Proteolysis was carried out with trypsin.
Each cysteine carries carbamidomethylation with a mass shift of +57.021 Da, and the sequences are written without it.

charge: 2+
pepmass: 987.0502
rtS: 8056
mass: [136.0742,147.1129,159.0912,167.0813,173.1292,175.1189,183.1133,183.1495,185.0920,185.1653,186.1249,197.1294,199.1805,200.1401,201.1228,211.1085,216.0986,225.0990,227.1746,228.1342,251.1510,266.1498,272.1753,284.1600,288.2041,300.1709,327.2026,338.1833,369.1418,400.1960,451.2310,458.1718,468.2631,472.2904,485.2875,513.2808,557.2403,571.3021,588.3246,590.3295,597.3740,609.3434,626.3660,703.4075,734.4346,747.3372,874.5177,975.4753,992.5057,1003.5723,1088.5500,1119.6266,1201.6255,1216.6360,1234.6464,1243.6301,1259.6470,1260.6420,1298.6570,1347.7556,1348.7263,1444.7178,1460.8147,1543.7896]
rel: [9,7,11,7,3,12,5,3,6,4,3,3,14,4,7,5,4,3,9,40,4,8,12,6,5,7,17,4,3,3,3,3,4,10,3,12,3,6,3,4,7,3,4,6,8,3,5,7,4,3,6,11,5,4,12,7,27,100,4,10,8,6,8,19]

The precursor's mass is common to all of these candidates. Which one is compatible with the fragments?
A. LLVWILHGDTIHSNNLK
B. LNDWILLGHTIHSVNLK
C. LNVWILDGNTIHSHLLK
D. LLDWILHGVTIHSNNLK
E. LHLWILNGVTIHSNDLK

The answer is C. How many b and y ions match? 2 for A, 2 for B, 11 for C, 3 for D and 2 for E.

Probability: 0.99
Explained peaks: 147.1129 (y1), 597.3740 (y5), 734.4346 (y6), 1119.6266 (y10), 1234.6464 (y11), 1347.7556 (y12), 1460.8147 (y13), 228.1342 (b2), 327.2026 (b3), 513.2808 (b4), 626.3660 (b5), 1216.6360 (y11-H2O), 211.1085 (b2-NH3), 609.3434 (b5-NH3), 200.1401 (a2), 485.2875 (a4), 338.1833 (int(IHS)), 400.1960 (int(NVW)), 159.0912 (imm W)